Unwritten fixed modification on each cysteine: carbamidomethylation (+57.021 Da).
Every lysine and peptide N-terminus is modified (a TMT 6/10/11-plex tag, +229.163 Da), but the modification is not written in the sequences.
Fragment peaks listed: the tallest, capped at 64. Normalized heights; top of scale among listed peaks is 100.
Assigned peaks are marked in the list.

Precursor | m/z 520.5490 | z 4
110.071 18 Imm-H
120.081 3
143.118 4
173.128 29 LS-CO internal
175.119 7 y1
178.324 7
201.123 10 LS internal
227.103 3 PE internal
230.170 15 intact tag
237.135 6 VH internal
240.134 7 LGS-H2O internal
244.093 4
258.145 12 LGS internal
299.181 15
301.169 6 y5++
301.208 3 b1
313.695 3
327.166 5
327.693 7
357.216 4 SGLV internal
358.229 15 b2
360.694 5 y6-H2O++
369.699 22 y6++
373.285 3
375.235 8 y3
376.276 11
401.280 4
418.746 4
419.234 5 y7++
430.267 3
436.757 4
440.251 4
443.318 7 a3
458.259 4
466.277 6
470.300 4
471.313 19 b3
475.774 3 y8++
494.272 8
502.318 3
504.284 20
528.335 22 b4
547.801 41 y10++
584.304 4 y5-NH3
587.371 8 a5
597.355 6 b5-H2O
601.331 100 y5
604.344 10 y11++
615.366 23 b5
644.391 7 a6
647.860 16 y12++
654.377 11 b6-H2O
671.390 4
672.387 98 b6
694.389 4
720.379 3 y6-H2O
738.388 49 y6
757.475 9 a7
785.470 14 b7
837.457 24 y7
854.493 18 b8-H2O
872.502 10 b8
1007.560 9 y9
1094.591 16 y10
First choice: AGLGSGLSLSGLVHPELSR
Chance of being right: 99%
Modifications: only the fixed ones
Molecular formula: C88[13C]4H156N25[15N]O28
Precursor error: -0.9 ppm
Share of listed intensity explained: 84%
Backbone bonds with an ion: 16 of 18
Protein: Very long-chain specific acyl-CoA dehydrogenase, mitochondrial (ACADVL, P49748)
Protein positions: 513-531
Organism: Homo sapiens
Measured neutral mass: 2078.167 Da

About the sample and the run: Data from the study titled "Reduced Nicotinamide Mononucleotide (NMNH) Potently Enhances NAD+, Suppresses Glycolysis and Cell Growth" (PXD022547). The sample originates from Homo sapiens. Sample conditions: material: cultured cells. Digest: trypsin. How were the spectra acquired? On Orbitrap Fusion Lumos, using HCD.